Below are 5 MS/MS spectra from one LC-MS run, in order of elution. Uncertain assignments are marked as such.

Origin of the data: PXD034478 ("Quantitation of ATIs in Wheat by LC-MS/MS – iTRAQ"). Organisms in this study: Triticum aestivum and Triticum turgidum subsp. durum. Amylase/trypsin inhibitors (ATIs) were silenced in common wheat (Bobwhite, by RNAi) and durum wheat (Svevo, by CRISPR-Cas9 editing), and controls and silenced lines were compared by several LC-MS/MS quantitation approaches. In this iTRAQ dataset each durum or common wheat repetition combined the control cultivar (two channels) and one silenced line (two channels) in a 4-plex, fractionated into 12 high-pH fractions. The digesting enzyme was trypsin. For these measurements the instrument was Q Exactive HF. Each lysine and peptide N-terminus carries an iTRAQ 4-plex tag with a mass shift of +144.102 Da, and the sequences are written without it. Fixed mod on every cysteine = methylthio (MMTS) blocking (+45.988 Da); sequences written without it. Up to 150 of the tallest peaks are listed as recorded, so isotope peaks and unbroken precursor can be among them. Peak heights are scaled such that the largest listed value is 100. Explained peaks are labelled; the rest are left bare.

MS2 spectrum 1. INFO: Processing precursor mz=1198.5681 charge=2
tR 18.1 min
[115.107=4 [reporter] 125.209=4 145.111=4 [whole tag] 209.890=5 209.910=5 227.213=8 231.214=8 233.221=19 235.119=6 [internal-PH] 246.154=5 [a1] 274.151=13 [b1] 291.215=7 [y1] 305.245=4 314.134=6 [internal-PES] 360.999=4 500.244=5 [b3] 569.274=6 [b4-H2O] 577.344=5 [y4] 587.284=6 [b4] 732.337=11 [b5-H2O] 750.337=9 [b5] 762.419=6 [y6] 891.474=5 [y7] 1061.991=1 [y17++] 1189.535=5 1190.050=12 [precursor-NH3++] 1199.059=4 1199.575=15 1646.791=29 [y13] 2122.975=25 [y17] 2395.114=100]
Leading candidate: EPESYPHTQYEEGQSQAK (confidence 90%)
Bonds covered: 8 of 17 | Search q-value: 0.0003 | Residues whose order the peaks leave open: P2-E3, P6-E11, G13-Q14, S15-A17

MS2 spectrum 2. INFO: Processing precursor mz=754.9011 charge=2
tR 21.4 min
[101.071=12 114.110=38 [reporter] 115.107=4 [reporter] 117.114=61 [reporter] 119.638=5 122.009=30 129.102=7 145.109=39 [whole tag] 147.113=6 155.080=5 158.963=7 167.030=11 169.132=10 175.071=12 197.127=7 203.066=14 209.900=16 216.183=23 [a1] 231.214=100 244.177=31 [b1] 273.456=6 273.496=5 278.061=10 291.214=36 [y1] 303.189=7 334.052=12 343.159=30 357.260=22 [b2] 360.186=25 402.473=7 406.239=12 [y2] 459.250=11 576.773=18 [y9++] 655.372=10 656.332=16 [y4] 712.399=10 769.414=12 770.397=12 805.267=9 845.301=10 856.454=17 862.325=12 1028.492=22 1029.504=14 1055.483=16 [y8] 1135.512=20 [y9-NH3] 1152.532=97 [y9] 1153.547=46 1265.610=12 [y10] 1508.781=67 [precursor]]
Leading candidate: VLPGNNNSYDK (confidence 99%)
Bonds covered: 6 of 10 | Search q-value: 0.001 | Residues whose order the peaks leave open: G4-N7, S8-Y9

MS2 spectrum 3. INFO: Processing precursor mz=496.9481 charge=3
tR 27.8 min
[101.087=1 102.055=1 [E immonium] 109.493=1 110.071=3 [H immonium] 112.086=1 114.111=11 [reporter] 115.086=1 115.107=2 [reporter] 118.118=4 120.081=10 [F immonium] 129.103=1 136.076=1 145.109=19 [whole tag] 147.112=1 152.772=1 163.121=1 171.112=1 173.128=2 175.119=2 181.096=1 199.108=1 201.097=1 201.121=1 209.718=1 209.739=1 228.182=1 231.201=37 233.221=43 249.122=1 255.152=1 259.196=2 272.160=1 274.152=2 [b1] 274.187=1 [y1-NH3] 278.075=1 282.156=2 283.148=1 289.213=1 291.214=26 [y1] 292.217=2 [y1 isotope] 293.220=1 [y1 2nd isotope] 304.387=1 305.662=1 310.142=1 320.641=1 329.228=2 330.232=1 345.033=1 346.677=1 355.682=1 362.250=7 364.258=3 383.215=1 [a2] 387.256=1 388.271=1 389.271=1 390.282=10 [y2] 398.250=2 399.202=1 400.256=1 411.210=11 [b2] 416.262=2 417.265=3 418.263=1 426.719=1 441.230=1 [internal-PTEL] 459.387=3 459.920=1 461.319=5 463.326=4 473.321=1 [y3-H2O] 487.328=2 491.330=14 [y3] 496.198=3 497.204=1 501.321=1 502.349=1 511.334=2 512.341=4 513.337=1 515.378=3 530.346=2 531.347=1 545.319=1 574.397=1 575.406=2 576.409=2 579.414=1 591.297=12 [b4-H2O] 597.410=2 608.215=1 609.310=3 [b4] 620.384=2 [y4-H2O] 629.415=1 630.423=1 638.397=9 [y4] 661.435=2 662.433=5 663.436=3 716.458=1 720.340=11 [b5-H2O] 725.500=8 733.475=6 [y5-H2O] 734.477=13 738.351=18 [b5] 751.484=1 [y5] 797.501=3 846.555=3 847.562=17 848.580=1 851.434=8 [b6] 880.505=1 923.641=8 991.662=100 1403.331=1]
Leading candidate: EHPTELFTVK (confidence 99%)
Bonds covered: 8 of 9 | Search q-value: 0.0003 | Residues whose order the peaks leave open: P3-T4

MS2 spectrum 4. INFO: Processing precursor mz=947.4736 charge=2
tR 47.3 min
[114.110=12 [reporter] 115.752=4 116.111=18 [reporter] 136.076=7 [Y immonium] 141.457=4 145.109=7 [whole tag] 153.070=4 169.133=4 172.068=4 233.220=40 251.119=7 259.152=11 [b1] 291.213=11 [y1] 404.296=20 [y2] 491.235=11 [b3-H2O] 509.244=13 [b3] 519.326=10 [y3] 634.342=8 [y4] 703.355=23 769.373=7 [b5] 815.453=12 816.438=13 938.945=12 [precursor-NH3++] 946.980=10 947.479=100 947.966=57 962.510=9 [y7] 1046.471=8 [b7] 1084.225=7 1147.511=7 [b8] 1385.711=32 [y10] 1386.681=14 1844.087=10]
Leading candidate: NYSPYYNTIDDLK (confidence 99%)
Bonds covered: 10 of 12 | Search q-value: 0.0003 | Residues whose order the peaks leave open: Y2-S3, P4-Y5

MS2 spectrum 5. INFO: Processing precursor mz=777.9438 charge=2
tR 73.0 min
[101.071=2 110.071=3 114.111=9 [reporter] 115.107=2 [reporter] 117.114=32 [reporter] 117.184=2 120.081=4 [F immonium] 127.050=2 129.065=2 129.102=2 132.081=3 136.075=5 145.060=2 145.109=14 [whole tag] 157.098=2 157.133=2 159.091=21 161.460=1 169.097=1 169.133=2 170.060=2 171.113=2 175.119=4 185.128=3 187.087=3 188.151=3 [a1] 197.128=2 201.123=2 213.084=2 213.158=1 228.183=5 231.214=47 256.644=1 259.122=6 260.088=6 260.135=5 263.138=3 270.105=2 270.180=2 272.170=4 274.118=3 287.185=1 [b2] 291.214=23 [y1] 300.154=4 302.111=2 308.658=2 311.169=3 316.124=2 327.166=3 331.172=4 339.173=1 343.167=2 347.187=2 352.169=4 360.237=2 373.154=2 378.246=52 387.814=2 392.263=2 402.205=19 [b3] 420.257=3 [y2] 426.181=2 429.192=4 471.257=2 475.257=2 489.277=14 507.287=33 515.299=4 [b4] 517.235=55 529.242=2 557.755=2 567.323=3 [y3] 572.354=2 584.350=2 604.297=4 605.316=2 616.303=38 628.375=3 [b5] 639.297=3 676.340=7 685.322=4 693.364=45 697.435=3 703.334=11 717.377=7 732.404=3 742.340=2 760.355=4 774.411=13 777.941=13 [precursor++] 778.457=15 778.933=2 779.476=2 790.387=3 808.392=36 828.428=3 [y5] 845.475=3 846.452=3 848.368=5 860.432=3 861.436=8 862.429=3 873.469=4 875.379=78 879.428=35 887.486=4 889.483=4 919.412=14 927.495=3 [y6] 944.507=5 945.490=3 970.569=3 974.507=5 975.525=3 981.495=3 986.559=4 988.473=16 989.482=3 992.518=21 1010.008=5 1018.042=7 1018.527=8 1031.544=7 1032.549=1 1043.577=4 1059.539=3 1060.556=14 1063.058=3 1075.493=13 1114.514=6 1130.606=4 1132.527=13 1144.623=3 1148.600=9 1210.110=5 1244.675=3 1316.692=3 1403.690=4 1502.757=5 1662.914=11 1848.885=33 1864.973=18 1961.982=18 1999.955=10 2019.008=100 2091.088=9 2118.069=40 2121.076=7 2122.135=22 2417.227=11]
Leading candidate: AADILVNFFEK (confidence 65%)
Likely interfering peptide: DAADVSGDLSGLSDKELGVLADWESK, charge 4, m/z 778.15; its peaks: b2 331.17, y2 378.25, y3 507.29, b4 517.24, b5 616.30, y4 693.36, b6 703.33, b7 760.36, y5 808.39, b8 875.38, y6 879.43, b10 1075.49, y9 1148.60, y12 1662.91, b16 1848.89, y14 1864.97, b17 1961.98, b18 2019.01, b19 2118.07, b22 2417.23